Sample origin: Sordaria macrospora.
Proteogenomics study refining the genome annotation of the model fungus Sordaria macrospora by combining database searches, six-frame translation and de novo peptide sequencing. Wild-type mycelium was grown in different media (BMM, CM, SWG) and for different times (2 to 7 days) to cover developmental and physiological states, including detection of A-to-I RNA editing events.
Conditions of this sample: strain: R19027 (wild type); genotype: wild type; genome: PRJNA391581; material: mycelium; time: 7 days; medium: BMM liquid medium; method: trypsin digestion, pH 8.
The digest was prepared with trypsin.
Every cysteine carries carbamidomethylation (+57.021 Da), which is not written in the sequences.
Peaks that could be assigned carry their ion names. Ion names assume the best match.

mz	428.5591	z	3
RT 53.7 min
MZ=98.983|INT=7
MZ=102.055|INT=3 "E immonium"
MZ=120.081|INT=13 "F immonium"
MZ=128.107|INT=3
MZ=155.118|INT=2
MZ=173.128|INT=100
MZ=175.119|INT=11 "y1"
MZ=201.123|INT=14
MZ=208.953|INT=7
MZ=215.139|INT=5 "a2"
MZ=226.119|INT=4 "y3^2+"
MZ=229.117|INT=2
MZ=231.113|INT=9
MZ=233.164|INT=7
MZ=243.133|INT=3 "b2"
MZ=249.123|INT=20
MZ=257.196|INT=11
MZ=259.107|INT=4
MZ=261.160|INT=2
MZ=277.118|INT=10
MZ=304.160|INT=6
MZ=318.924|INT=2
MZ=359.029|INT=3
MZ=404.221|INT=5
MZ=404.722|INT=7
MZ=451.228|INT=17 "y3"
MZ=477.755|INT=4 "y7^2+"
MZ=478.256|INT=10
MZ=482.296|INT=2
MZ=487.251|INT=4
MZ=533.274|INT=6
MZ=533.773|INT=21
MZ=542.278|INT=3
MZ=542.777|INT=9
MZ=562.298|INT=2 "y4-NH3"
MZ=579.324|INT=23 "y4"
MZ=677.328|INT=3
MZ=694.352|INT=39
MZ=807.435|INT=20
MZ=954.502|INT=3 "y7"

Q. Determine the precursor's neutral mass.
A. Mass (neutral) 1282.655 Da, computed as (m/z − 1.00728) × 3.

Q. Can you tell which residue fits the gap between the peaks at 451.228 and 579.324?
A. Measured gap 128.096 versus residue mass 128.095: a match to lysine (K).

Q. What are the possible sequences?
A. LESDFIKEFR
Confidence: fairly high, 85%
Other candidates: LESFDIKEFR (very low, 10%)

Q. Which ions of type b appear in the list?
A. b2.